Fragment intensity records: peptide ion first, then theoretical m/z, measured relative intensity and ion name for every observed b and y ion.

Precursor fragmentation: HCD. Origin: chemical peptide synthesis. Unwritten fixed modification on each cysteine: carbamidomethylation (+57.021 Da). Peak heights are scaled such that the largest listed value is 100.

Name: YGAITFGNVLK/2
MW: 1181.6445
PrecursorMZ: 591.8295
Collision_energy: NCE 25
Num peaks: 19
147.113 7 y1
221.092 51 b2
260.197 7 y2
292.129 100 b3
359.265 2 y3
389.727 2 y7++
405.213 17 b4
446.269 3 y8++
473.308 2 y4
481.787 2 y9++
506.261 5 b5
530.330 19 y5
653.329 1 b6
677.398 30 y6
778.446 88 y7
891.530 25 y8
923.462 1 b9
962.567 12 y9
1019.588 16 y10

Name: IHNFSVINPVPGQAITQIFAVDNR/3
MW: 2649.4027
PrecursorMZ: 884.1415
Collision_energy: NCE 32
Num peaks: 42
175.119 5 y1
251.150 13 b2
289.162 50 y2
349.685 1 b6++
365.193 8 b3
404.189 19 y3
406.227 4 b7++
463.248 17 b8++
503.257 15 y4
511.775 16 b9++
512.262 17 b4
532.280 1 y9++
561.309 4 b10++
574.294 21 y5
588.822 1 y10++
599.294 11 b5
638.346 1 b12++
688.370 2 y12++
698.362 49 b6
721.363 51 y6
737.894 4 b14++
765.407 35 y14++
794.436 5 b15++
811.446 37 b7
834.447 29 y7
844.960 1 b16++
863.468 2 y16++
908.989 2 b17++
925.489 93 b8
962.505 19 y8
965.531 1 b18++
1022.542 6 b9
1063.553 49 y9
1121.610 39 b10
1176.637 19 y10
1247.674 16 y11
1375.733 3 y12
1403.743 1 b13
1432.754 6 y13
1474.780 3 b14
1529.807 100 y14
1725.928 1 y16

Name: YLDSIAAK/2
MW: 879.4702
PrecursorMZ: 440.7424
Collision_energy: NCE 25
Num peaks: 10
147.113 2 y1
218.150 4 y2
277.155 16 b2
289.187 6 y3
359.211 1 y7++
392.182 2 b3
402.271 2 y4
489.303 10 y5
604.330 100 y6
717.414 33 y7

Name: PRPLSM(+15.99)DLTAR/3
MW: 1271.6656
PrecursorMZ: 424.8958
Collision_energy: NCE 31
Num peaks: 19
175.119 25 y1
232.653 4 b4++
246.156 19 y2
254.161 43 b2
276.169 7 b5++
347.204 100 y3
349.686 5 b6++
351.214 3 b3
407.200 20 b7++
460.288 44 y4
464.298 32 b4
510.263 2 y9++
551.330 26 b5
575.315 66 y5
588.314 4 y10++
698.365 3 b6
722.350 4 y6
809.382 4 y7
813.392 22 b7

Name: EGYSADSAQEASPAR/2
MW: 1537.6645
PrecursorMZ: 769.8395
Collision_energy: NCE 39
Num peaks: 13
175.119 54 y1
187.071 32 b2
343.209 71 y3
350.135 7 b3
430.241 60 y4
501.278 73 y5
630.321 51 y6
758.379 38 y7
829.416 43 y8
916.448 100 y9
1031.475 79 y10
1102.512 44 y11
1189.544 43 y12

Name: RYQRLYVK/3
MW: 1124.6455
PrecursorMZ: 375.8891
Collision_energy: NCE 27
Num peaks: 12
147.113 26 y1
246.181 4 y2
302.669 14 b4++
320.172 3 b2
359.211 22 b5++
409.245 3 y3
440.743 100 b6++
448.230 2 b3
485.279 4 y7++
490.277 81 b7++
522.329 3 y4
880.479 4 b6

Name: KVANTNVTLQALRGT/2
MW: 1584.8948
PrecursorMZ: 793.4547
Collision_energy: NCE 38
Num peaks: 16
120.066 12 y1
228.171 21 b2
299.208 21 b3
333.188 18 y3
446.272 12 y4
517.309 33 y5
628.341 21 b6
645.368 30 y6
758.452 45 y7
859.500 100 y8
958.568 45 y9
1072.611 55 y10
1173.659 45 y11
1287.702 30 y12
1358.739 58 y13
1457.807 15 y14

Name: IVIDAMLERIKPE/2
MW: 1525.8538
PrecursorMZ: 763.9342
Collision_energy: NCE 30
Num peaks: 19
148.060 3 y1
213.160 34 b2
245.113 100 y2
373.208 9 y3
441.271 5 b4
543.802 8 y9++
642.393 7 y5
657.858 28 y11++
690.408 8 b12++
707.392 5 y12++
771.436 12 y6
884.520 14 y7
1015.560 14 y8
1041.576 6 b9
1086.598 11 y9
1154.660 13 b10
1201.625 27 y10
1282.755 51 b11
1314.709 24 y11

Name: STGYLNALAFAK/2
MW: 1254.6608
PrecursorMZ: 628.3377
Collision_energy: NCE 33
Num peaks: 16
147.113 41 y1
189.087 50 b2
218.150 30 y2
246.108 24 b3
365.218 38 y3
409.172 16 b4
436.255 54 y4
522.256 4 b5
549.340 29 y5
620.377 34 y6
707.336 2 b7
734.420 100 y7
820.420 2 b8
847.504 100 y8
1010.567 19 y9
1067.588 74 y10

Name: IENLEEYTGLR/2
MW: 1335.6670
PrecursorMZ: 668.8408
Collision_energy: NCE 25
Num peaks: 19
175.119 7 y1
243.134 62 b2
288.203 2 y2
345.224 13 y3
357.177 59 b3
446.272 18 y4
470.261 15 b4
490.756 1 y8++
547.777 9 y9++
599.304 7 b5
609.336 31 y5
612.299 5 y10++
728.346 4 b6
738.378 57 y6
867.421 100 y7
891.409 2 b7
980.505 32 y8
1094.548 85 y9
1223.590 17 y10

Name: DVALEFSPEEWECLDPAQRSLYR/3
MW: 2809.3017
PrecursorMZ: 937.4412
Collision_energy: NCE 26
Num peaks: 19
215.103 31 b2
286.140 56 b3
399.224 13 b4
495.778 7 y8++
528.266 10 b5
675.335 3 b6
689.848 1 y11++
754.370 4 y12++
762.367 4 b7
847.409 6 y13++
911.931 4 y14++
976.452 2 y15++
990.548 32 y8
1024.978 77 y16++
1068.494 63 y17++
1142.029 100 y18++
1206.550 76 y19++
1263.092 29 y20++
1298.610 19 y21++

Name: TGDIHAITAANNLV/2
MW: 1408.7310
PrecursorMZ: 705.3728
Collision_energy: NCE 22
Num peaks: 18
231.170 7 y2
345.213 2 y3
459.256 3 y4
476.248 1 b10++
524.246 2 b5
530.293 2 y5
533.270 10 b11++
590.291 100 b12++
595.283 3 b6
601.330 2 y6
646.833 88 b13++
702.378 4 y7
708.367 13 b7
809.415 5 b8
880.452 6 b9
951.489 11 b10
1065.532 7 b11
1179.575 12 b12

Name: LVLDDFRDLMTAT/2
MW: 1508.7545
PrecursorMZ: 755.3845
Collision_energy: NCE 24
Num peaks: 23
120.066 19 y1
191.103 44 y2
213.160 98 b2
292.150 25 y3
326.244 14 b3
423.191 12 y4
441.271 10 b4
487.751 7 b8++
544.293 24 b9++
556.298 8 b5
609.813 19 b10++
649.308 17 y11++
660.337 47 b11++
695.855 19 b12++
954.471 12 y8
974.494 8 b8
1069.498 15 y9
1087.578 53 b9
1184.525 37 y10
1218.619 100 b10
1297.609 93 y11
1319.666 46 b11
1390.703 10 b12